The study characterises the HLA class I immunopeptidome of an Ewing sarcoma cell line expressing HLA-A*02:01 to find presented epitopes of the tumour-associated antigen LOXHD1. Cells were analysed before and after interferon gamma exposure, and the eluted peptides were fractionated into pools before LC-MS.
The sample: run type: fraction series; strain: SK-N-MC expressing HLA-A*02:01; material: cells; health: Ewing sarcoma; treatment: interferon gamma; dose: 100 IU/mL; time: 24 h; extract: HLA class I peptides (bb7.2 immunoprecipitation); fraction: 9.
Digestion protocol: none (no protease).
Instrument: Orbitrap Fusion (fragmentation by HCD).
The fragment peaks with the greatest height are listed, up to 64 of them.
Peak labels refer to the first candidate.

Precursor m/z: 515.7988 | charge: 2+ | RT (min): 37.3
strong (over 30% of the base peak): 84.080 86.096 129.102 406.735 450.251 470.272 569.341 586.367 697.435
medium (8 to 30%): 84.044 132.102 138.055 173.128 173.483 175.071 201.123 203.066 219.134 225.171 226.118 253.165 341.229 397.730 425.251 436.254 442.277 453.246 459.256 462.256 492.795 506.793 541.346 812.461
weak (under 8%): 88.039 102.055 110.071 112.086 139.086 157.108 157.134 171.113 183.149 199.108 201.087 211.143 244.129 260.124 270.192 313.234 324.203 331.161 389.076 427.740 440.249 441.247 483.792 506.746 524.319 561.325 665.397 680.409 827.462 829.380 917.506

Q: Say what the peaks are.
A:
84.044 imm E-H2O
84.080 imm K-NH3
86.096 imm L/I
88.039 imm D
102.055 imm E
112.086 imm R-NH3
132.102 y1+
175.071 DS-CO internal
201.087 AE internal
201.123 y2-H2O+
203.066 DS internal
219.134 y2+
244.129 KD internal
253.165 b2-NH3+
270.192 b2+
313.234 a3+
324.203 b3-NH3+
331.161 KDS internal
341.229 b3+
397.730 b7-H2O++
406.735 b7++
441.247 b8-H2O++
442.277 a4+
450.251 b8++
453.246 b4-NH3+
462.256 y4+
470.272 b4+
506.793 p-H2O++
541.346 a5+
561.325 y5+
569.341 b5+
680.409 b6-NH3+
697.435 b6+
812.461 b7+

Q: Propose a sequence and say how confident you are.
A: RLAEVKDSL
P(correct): 0.99
Also possible: none found

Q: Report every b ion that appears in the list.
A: b2, b3, b4, b5, b6, b7 and b8.

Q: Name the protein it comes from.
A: Endophilin-A2 (SH3GL1, Q99961), residues 123 to 131.

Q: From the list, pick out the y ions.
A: y1, y2, y4 and y5.

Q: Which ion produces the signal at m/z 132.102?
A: The ion y1+ gives the peak at m/z 132.102; it corresponds to the last residue (L), charge 1+.